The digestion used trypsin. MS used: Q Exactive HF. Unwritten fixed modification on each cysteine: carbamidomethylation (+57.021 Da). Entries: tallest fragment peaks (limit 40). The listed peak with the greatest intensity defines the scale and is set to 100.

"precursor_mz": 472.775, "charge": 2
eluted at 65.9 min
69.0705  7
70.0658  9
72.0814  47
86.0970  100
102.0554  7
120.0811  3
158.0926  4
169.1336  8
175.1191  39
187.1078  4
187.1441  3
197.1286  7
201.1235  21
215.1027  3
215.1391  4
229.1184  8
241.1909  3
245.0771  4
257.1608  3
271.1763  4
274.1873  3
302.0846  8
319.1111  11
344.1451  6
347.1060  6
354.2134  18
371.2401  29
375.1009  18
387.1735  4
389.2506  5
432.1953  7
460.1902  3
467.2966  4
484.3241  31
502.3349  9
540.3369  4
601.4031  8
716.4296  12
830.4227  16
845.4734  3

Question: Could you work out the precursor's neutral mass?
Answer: Applying (m/z − 1.00728) × 2 yields 943.535 Da.

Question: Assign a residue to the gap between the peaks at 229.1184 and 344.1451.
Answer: Gap of 115.0267 observed, consistent with residue mass 115.0269 for aspartate (D).

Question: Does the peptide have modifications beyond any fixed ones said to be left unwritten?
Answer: No, nothing to report.

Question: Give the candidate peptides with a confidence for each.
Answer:
* VEDVLTIR: confident

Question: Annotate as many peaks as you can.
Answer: V immonium at 72.0814, L/I immonium at 86.0970, E immonium at 102.0554, y1-NH3 at 158.0926, y1 at 175.1191, internal-DV-CO at 187.1078, internal-LT-CO at 187.1441, internal-LT-H2O at 197.1286, a2 at 201.1235, internal-DV at 215.1027, internal-LT at 215.1391, b2 at 229.1184, internal-ED at 245.0771, y2-NH3 at 271.1763, b3 at 344.1451, y3-H2O at 371.2401, y3 at 389.2506, y4-H2O at 484.3241, y4 at 502.3349, y5 at 601.4031, y6 at 716.4296, y7 at 845.4734

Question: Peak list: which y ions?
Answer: y1, y3, y4, y5, y6 and y7.

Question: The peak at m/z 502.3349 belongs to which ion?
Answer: m/z 502.3349 corresponds to y4, i.e. the last 4 residues (LTIR), charge 1+.